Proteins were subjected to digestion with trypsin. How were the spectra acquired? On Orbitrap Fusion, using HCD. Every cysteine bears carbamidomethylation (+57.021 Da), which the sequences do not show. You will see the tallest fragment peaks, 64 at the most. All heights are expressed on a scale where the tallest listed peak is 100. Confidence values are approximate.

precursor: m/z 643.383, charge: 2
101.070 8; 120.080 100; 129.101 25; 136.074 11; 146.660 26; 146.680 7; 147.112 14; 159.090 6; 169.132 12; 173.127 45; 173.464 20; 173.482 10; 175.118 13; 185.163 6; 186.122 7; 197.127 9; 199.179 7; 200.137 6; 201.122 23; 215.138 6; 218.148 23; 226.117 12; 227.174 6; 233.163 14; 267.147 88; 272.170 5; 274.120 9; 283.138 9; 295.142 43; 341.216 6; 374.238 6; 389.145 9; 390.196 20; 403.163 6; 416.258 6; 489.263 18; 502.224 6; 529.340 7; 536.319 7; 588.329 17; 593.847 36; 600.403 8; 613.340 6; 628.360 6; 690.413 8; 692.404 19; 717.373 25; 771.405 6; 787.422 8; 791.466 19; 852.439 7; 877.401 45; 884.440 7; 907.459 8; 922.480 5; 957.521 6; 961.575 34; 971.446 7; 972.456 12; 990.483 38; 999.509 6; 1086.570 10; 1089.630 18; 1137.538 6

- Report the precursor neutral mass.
  The calculation (m/z − 1.00728) × 2 returns 1284.751 Da.

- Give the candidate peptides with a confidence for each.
  VPQGLVYLGALR (prob. 99%)

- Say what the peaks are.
  y1 (175.12), y4 (416.26), y5 (529.34), y6 (692.40), y7 (791.47), y9 (961.58), y10 (1089.63), y11++ (593.85), b2 (197.13), a2 (169.13), immonium Q (101.07), immonium Y (136.07)
Further peaks fit a co-eluting peptide: FFLCEVVGDAK/2 at m/z 642.82, with y1 (147.11), y2 (218.15), b2 (295.14), y4 (390.20), y5 (489.26), y6 (588.33), y7 (717.37), y8 (877.40), y9 (990.48)